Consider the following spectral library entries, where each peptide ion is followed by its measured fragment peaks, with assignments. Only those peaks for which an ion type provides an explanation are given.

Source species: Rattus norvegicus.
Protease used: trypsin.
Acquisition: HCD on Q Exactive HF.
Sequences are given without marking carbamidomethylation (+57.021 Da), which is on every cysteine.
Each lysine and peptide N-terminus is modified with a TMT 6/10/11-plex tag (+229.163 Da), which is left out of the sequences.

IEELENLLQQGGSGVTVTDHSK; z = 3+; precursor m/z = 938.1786
#1 101.072   20 [Imm-Q]
#2 230.171   31 [whole tag]
#3 257.125   14 [internal-QQ]
#4 300.688   17 [y(3)++]
#5 343.254   20 [b(1)]
#6 376.276   50 [y(1)]
#7 408.724   19 [y(5)++]
#8 463.309   41 [y(2)]
#9 508.784   34 [y(7)++]
#10 586.830   15 [y(9)++]
#11 600.368   50 [y(3)]
#12 658.853   14 [y(11)++]
#13 687.365   23 [y(12)++]
#14 714.429   30 [b(4)]
#15 715.402   31 [y(4)]
#16 742.884   20 [y(13)-NH3++]
#17 806.916   21 [y(14)-NH3++]
#18 816.443   75 [y(5)]
#19 843.468   44 [b(5)]
#20 915.509   28 [y(6)]
#21 932.185   21 [precursor-H2O+++]
#22 932.506   46 [precursor-NH3+++]
#23 957.511   100 [b(6)]
#24 1016.560   66 [y(7)]
#25 1070.597   91 [b(7)]
#26 1172.656   25 [y(9)]
#27 1183.681   80 [b(8)]
#28 1259.684   13 [y(10)]
#29 1311.743   37 [b(9)]
#30 1316.708   19 [y(11)]
#31 1373.727   46 [y(12)]
#32 1439.801   14 [b(10)]
#33 1484.751   14 [y(13)-NH3]
#34 1501.779   19 [y(13)]
Confidence in the match: 0.99

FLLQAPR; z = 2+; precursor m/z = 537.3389
#1 112.088   14 [Imm-R-NH3]
#2 120.081   60 [Imm-F]
#3 158.093   17 [y(1)-NH3]
#4 175.119   76 [y(1)]
#5 230.171   100 [whole tag]
#6 255.146   45 [y(2)-NH3]
#7 272.172   15 [y(2)]
#8 377.235   13 [b(1)]
#9 490.323   15 [b(2)]
#10 603.409   17 [b(3)]
#11 802.503   26 [b(5)]
Confidence in the match: 0.95